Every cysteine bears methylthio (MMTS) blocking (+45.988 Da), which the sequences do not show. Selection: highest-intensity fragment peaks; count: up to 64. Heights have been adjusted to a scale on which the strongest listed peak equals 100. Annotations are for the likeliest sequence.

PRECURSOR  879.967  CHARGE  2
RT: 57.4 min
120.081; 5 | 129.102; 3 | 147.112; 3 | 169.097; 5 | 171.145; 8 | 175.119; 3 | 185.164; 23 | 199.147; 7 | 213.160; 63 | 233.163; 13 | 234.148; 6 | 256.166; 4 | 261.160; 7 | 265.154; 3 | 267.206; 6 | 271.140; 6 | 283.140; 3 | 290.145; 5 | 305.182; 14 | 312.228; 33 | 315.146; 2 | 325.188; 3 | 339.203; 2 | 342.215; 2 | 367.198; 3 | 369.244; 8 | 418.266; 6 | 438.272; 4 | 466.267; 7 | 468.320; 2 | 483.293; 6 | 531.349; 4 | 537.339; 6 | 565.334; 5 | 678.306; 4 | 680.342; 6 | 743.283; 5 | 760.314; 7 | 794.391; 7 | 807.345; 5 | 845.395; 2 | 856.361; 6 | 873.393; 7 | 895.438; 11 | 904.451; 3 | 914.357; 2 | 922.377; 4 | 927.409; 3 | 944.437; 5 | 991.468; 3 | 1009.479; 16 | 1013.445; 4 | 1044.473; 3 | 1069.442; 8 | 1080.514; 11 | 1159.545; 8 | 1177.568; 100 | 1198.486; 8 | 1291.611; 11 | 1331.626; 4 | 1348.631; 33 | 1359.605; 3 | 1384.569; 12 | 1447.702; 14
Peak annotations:
y1 147.112
y2 234.148
y3 305.182
y4 418.266
y5 531.349
y6 680.342
y7 794.391
y8 895.438
y9 1009.479
y10 1080.514
y11 1177.568
y12 1291.611
y13 1348.631
y14 1447.702
b2 213.160
b3 312.228
b5 468.320
y1-H2O 129.102
y9-H2O 991.468
b6-NH3 565.334
a2 185.164
int. PA 169.097
int. VVG 256.166
int. VGN 271.140
int. NPA 283.140
Top hit: VLVVGNPANTNCLIASK (prob. 99%)
Molecular formula: C75H131N21O23S2 | Calculated mass: 1757.9168 Da | Residues the ladder does not order: V1-L2

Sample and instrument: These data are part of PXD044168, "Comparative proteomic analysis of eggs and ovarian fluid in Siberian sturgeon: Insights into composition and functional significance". Sample from Acipenser baerii. Enzyme used for proteolysis: trypsin. Run on Orbitrap Exploris 480.